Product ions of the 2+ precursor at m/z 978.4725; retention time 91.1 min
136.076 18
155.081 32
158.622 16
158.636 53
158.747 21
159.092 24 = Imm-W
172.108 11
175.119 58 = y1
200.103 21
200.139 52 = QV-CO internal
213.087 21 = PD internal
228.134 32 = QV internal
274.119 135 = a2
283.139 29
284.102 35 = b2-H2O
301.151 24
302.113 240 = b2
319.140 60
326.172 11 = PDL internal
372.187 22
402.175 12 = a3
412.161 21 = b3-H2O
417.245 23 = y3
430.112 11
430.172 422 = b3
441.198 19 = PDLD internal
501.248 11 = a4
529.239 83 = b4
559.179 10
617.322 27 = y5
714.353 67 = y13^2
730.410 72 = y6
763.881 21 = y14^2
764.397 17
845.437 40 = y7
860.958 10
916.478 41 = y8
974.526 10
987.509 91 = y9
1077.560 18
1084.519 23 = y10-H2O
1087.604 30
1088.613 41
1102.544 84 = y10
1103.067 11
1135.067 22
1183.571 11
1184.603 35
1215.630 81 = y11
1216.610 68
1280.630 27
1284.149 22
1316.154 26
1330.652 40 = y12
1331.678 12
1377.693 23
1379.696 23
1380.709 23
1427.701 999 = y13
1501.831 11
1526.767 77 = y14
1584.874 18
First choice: DWQVPDLDAADIAEIER [0.99]
PTMs: none | Molecular formula: C85H130N22O31 | Mass error: +1.6 ppm | Explained intensity: 78% | Cleavages seen: 13 of 16 | Source protein: Aldo/keto reductase (Pden_4574, A1BAU3) | Position in protein: 279-295 | Measured neutral mass: 1954.930 Da | Order taken from the database: D1-W2, A13-E14, I15-E16

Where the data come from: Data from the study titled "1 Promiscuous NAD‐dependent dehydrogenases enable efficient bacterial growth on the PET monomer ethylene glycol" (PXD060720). Organism: Paracoccus denitrificans SD1. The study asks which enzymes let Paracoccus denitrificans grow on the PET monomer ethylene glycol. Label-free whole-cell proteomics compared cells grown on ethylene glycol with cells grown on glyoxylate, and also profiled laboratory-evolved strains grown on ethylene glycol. Proteins were proteolysed with trypsin. MS/MS on Orbitrap Exploris 480, fragmentation by HCD.